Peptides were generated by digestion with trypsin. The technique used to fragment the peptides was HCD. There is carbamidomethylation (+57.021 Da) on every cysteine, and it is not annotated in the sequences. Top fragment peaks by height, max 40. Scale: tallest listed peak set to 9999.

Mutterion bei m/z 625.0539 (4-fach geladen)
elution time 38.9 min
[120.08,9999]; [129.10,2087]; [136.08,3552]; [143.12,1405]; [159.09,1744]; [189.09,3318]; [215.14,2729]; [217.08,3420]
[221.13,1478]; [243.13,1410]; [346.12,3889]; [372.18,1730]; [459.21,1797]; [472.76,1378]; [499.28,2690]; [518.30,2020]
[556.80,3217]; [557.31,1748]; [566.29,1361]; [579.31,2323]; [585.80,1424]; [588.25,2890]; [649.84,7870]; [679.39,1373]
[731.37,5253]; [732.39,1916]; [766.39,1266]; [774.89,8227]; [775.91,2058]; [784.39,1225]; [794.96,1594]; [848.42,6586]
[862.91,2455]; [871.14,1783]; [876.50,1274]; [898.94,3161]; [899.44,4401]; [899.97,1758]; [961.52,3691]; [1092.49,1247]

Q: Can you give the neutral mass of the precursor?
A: By the relation M = (m/z − 1.00728) × 4, M is 2496.186 Da.

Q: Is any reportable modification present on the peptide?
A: No modification to report.

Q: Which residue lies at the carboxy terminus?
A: Lysine (K)

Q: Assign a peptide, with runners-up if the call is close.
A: SEEIEITFSYWDGSGHRRTVK
Estimated confidence: confident, 99%

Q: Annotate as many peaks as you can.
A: 120.08 (immonium F) | 774.89 (y13^2+) | 649.84 (y11^2+) | 848.42 (y14^2+) | 731.37 (y12^2+) | 899.44 (y15^2+ isotope) | 346.12 (b3) | 136.08 (immonium Y) | 217.08 (b2) | 189.09 (a2) | 556.80 (y10^2+) | 898.94 (y15^2+) | 588.25 (b5) | 215.14 (internal IT) | 499.28 (y9^2+) | 129.10 (y1-H2O) | 459.21 (b4) | 159.09 (immonium W) | 243.13 (internal EI)

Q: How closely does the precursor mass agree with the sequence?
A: -6.7 ppm, based on a calculated m/z of 625.0581.

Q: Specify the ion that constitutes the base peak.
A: The m/z 120.08 peak is immonium F, meaning the immonium ion of phenylalanine.

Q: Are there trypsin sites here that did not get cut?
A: Yes: after R17 and R18 (2 in all).